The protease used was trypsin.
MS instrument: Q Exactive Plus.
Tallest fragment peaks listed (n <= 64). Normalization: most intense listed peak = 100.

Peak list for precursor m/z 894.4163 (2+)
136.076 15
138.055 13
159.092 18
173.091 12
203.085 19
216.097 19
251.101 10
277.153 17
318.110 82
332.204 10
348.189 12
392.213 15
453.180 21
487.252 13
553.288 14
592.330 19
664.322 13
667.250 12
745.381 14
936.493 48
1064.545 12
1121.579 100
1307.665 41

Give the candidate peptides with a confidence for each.
AMDYWGQGTSVTVSSAK
ID confidence: 99%

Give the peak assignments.
y4	392.213
y6	592.330
y10	936.493
y11	1064.545
y12	1121.579
y13	1307.665
b2	203.085
b3	318.110
b5	667.250
immonium Y	136.076
immonium W	159.092